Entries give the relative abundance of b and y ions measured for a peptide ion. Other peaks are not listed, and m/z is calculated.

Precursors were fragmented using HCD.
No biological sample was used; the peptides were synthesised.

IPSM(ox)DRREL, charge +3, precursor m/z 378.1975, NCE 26
> {132.10, 20} [y1]
> {211.14, 7} [b2]
> {287.18, 44} [y4(2+)]
> {344.69, 26} [y5(2+)]
> {418.21, 12} [y6(2+)]
> {445.21, 8} [b4]
> {461.72, 168} [y7(2+)]
> {501.25, 65} [b8(2+)]
> {510.25, 1000} [y8(2+)]
> {573.35, 25} [y4]
> {688.37, 9} [y5]

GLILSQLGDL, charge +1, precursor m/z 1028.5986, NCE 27
> {132.10, 11} [y1]
> {171.11, 37} [b2]
> {247.13, 32} [y2]
> {284.20, 1000} [b3]
> {304.15, 40} [y3]
> {397.28, 483} [b4]
> {417.23, 345} [y4]
> {484.31, 373} [b5]
> {545.29, 331} [y5]
> {612.37, 894} [b6]
> {632.33, 364} [y6]
> {725.46, 771} [b7]
> {745.41, 218} [y7]
> {782.48, 138} [b8]
> {858.49, 77} [y8]
> {897.50, 238} [b9]

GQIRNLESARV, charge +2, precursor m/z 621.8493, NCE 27
> {186.09, 452} [b2]
> {345.22, 78} [y3]
> {432.26, 905} [y4]
> {455.27, 153} [b4]
> {561.30, 245} [y5]
> {563.31, 1000} [b10(2+)]
> {593.34, 108} [y10(2+)]
> {674.38, 139} [y6]
> {682.40, 145} [b6]
> {788.43, 414} [y7]
> {811.44, 979} [b7]
> {898.47, 174} [b8]
> {969.51, 266} [b9]

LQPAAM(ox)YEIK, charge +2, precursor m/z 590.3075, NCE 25
> {147.11, 22} [y1]
> {242.15, 516} [b2]
> {260.20, 23} [y2]
> {339.20, 2} [b3]
> {385.69, 1} [y6(2+)]
> {389.24, 1} [y3]
> {410.24, 2} [b4]
> {421.21, 2} [y7(2+)]
> {469.74, 904} [y8(2+)]
> {533.77, 6} [y9(2+)]
> {552.30, 8} [y4]
> {699.34, 10} [y5]
> {770.38, 35} [y6]
> {841.41, 24} [y7]
> {938.47, 1000} [y8]

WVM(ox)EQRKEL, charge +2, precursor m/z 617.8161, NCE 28
> {286.15, 349} [b2]
> {475.24, 275} [y7(2+)]
> {524.78, 462} [y8(2+)]
> {552.27, 728} [b8(2+)]
> {673.40, 153} [y5]
> {802.44, 328} [y6]
> {949.48, 1000} [y7]
> {1048.55, 149} [y8]